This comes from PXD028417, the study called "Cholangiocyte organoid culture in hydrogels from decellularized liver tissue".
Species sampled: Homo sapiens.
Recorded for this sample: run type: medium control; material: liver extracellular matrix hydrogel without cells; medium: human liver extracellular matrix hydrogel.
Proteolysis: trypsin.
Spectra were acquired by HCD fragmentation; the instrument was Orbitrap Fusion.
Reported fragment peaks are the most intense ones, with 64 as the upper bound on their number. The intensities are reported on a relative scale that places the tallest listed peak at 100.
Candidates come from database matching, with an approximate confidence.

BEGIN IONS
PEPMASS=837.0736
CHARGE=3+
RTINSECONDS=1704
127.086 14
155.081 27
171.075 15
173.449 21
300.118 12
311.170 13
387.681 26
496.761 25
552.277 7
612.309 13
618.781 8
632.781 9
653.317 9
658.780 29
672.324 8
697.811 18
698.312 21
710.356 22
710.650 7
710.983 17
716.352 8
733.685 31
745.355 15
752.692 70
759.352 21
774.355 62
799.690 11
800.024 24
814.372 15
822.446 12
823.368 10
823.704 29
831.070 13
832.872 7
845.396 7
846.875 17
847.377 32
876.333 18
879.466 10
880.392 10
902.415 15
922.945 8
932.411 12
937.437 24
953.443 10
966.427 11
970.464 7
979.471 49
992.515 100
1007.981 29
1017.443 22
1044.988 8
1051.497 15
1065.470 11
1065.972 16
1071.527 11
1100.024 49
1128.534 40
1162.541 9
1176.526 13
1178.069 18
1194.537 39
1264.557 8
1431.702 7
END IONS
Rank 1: GPVGPSGP(ox)P(ox)GKDGTSGHP(ox)GPIGP(ox)P(ox)GPR
Est. probability: 0.20
Other possibilities: GPVGPSGP(ox)P(ox)GKDGTSGHP(ox)GPIGPP(ox)GP(ox)R (0.20); none of these (0.60)
Neutral mass: 2508.199 Da
Assignments for the first candidate: 127.086 -> a2, 155.081 -> b2, 311.170 -> b4, 496.761 -> y10 2+, 552.277 -> b7, 612.309 -> y6, 716.352 -> y15 2+, 752.692 -> y24 3+, 759.352 -> b17 2+, 822.446 -> y8, 831.070 -> parent-H2O 3+, 879.466 -> y9, 922.945 -> y19 2+, 970.464 -> y20-H2O 2+, 979.471 -> y20 2+, 992.515 -> y10, 1007.981 -> y21 2+, 1051.497 -> y22 2+, 1100.024 -> y23 2+, 1128.534 -> y24 2+, 1178.069 -> y25 2+, 1431.702 -> y15